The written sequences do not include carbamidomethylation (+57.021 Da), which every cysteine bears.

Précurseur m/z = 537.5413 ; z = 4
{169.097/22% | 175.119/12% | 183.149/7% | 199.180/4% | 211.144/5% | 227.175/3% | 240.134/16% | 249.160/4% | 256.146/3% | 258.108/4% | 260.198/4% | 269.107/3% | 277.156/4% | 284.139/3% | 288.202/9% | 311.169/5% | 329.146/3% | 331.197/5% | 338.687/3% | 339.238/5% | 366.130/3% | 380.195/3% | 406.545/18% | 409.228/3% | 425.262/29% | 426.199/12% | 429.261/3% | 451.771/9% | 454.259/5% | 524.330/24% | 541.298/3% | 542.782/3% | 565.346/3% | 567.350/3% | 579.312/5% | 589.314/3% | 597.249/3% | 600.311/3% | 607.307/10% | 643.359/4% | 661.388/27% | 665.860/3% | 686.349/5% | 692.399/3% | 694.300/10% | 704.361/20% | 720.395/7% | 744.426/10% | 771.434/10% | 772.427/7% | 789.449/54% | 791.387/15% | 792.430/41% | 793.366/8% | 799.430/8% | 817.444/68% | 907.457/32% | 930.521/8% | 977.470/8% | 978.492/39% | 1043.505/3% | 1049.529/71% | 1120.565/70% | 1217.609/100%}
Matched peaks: 175.119 -> y1 | 288.202 -> y2 | 425.262 -> y3 | 524.330 -> y4 | 661.388 -> y5 | 331.197 -> y5^2 | 792.430 -> y6 | 907.457 -> y7 | 978.492 -> y8 | 1049.529 -> y9 | 1120.565 -> y10 | 1217.609 -> y11 | 406.545 -> y11^3 | 665.860 -> y12^2 | 211.144 -> b2 | 339.238 -> b3 | 541.298 -> b5 | 704.361 -> b6 | 817.444 -> b7 | 409.228 -> b7^2 | 930.521 -> b8 | 600.311 -> y11-18^2 | 686.349 -> b6-18 | 799.430 -> b7-18 | 183.149 -> a2 | 789.449 -> a7 | 169.097 -> PA internal | 199.180 -> IL-28 internal | 227.175 -> IL internal | 240.134 -> PAA internal | 249.160 -> YI-28 internal | 258.108 -> AAD internal | 269.107 -> MH internal | 277.156 -> YI internal | 311.169 -> PAAA internal | 329.146 -> AAAD internal | 366.130 -> DSY internal | 426.199 -> PAAAD internal
Putative peptide: PLKDSYILPAAADMHVHLR
Estimated probability: 99%
Modified residues: none | Calculated mass: 2146.1357 Da | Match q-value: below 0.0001 | Taxon: Sordaria macrospora

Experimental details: The sample was sourced from Sordaria macrospora. Recorded for this sample: strain: R19027 (wild type); genotype: wild type; genome: PRJNA391581; material: mycelium; time: 7 days; medium: BMM liquid medium; method: trypsin digestion, pH 8. Proteins were digested with trypsin.